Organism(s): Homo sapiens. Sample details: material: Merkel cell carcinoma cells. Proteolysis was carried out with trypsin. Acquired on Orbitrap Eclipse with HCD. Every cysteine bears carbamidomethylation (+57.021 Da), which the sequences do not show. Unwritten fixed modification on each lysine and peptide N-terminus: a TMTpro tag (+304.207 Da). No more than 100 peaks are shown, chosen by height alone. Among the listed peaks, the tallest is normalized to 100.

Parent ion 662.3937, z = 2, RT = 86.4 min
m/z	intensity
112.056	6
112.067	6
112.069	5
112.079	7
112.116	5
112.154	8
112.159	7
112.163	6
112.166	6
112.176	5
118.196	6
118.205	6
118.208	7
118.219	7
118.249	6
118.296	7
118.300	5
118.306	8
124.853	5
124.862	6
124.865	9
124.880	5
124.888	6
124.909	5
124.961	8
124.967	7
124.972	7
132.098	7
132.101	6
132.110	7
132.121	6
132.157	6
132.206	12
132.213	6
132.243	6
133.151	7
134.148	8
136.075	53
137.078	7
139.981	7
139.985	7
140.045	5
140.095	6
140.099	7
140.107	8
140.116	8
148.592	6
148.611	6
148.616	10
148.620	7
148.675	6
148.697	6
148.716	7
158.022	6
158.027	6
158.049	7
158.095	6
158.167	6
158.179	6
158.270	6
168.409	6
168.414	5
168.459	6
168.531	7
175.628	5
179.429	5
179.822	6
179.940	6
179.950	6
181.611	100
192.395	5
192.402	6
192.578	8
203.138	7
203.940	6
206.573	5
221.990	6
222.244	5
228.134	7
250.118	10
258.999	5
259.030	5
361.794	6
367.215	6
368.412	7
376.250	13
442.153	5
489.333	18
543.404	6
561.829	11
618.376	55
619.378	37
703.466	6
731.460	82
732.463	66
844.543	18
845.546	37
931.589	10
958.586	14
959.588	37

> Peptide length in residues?
Length: 9 residues.

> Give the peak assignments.
* 133.15 = tag reporter
* 134.15 = tag reporter
* 136.08 = Y immonium
* 137.08 = Y immonium isotope
* 203.14 = y(2)+
* 376.25 = b(1)+
* 489.33 = b(2)+
* 618.38 = b(3)+
* 619.38 = b(3)+ isotope
* 703.47 = a(4)+
* 731.46 = b(4)+
* 732.46 = b(4)+ isotope
* 844.54 = b(5)+
* 958.59 = b(6)+

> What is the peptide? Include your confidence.
ALELLNYLA - 0.99

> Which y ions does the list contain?
y2.

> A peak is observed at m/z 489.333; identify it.
The annotation at m/z 489.333 is b(2)+, which stands for the first 2 residues (AL), charge 1+.

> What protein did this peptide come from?
ATP-dependent RNA helicase DHX15 (DHX15, O43143), residues 539 to 547.

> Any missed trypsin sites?
Missed sites: 0.